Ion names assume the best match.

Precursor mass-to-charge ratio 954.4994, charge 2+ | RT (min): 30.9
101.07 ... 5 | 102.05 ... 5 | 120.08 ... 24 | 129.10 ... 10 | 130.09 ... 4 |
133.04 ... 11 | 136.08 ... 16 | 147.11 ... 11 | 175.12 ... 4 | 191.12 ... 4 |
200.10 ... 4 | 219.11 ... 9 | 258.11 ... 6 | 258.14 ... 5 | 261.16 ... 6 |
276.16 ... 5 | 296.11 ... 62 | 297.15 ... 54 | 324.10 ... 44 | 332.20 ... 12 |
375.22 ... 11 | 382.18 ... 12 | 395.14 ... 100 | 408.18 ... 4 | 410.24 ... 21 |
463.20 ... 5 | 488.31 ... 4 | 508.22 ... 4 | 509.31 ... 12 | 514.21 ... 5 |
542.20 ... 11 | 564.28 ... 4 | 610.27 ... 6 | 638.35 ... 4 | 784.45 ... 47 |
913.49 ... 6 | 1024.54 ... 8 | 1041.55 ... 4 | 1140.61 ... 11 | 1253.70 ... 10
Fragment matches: y1 = 147.11, y2 = 276.16, y3 = 375.22, y4 = 488.31, y7 = 784.45, y8 = 913.49, y9 = 1041.55, y10 = 1140.61, y11 = 1253.70, b2 = 324.10, b3 = 395.14, b4 = 542.20, y1-H2O = 129.10, y1-NH3 = 130.09, y2-H2O = 258.14, a1 = 133.04, a2 = 296.11, a4 = 514.21, internal-AF-CO = 191.12, internal-AQ = 200.10, internal-AF = 219.11, internal-QE = 258.11, internal-FL = 261.16, internal-PAQ = 297.15, internal-AFL = 332.20, internal-YAF = 382.18, internal-PAQI = 410.24, internal-PAQIV = 509.31, internal-PAQIVE = 638.35, immonium Q = 101.07, immonium E = 102.05, immonium F = 120.08, immonium Y = 136.08
Interpretation: C[Carbamidomethyl]YAFLLVQEPAQIVEK, probability 0.99
PTMs: carbamidomethylation on C1; Molecular formula: C88H138N20O25S; Monoisotopic mass: 1906.9863 Da; Precursor mass error: -1.1 ppm; Explained intensity: 94%; Bonds covered: 12 of 15; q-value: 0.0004; From protein: Titin (TTN, Q8WZ42); Order not shown by the fragments: C1-Y2, P10-Q12

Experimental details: Source organism: Homo sapiens. Conditions of this sample: material: normal palmar fascia explant tissue; clinical group: normal (carpal tunnel surgery control). Digestion was done with trypsin. MS instrument: Q Exactive.